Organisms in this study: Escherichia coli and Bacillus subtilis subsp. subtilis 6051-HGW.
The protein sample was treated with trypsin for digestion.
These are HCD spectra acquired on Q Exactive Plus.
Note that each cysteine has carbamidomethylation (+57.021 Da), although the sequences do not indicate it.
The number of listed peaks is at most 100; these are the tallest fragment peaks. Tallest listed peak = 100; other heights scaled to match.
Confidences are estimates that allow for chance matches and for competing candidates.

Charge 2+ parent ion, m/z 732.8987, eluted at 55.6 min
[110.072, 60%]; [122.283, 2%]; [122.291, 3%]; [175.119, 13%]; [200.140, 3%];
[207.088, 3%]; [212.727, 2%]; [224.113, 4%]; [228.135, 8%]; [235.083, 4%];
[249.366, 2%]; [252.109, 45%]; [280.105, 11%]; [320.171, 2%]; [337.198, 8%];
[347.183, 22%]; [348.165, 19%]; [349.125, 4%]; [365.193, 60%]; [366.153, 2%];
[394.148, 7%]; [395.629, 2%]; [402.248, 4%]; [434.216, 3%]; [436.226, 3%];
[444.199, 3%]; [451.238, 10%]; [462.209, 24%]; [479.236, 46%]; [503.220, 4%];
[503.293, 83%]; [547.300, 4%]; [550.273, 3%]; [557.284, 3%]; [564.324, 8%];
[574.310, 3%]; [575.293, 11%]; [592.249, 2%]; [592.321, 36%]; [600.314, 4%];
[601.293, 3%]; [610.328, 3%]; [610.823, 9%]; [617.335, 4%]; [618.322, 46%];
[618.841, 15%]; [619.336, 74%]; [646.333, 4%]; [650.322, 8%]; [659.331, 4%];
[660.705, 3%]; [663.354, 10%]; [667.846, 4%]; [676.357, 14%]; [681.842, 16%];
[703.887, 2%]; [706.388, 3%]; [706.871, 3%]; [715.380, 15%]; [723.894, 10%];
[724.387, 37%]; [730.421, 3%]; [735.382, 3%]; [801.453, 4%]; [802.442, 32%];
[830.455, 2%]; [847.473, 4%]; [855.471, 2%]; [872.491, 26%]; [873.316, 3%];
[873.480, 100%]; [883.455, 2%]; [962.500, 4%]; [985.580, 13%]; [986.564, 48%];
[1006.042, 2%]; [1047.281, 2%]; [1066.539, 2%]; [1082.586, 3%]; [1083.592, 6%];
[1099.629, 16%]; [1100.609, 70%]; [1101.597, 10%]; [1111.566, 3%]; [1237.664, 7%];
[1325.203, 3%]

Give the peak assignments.
y1 +R: 175.12
y3 +LN: 402.25
y4 +T: 503.29
y5 +N[Deamidated]: 618.32
y7 +AL: 802.44
y8 +A: 873.48
y9 +I: 986.56
y10 +N: 1100.61
y11 +H: 1237.66
y11²⁺: 619.34
y12²⁺ +N: 676.36
b2 +IN: 228.14
b3 +H: 365.19
b4 +N: 479.24
b5 +I: 592.32
b6 +A: 663.35
b8 +AL: 847.47
b9 +N[Deamidated]: 962.50
y5-H2O: 600.31
y5-NH3: 601.29
y8-H2O: 855.47
y10-H2O: 1082.59
y10-NH3: 1083.59
y11-H2O²⁺: 610.33
y11-NH3²⁺: 610.82
y12-NH3²⁺: 667.85
b3-H2O: 347.18
b3-NH3: 348.17
b4-NH3: 462.21
b5-H2O: 574.31
b5-NH3: 575.29
b6-NH3: 646.33
b8-NH3: 830.46
a2: 200.14
a3: 337.20
a4: 451.24
a5: 564.32
precursor-H2O²⁺: 723.89
precursor-NH3²⁺: 724.39
int NH-CO: 224.11
int NH: 252.11
int NHN: 366.15
immonium H: 110.07

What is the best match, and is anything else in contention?
* INHNIAALN[Deamidated]TLNR	0.98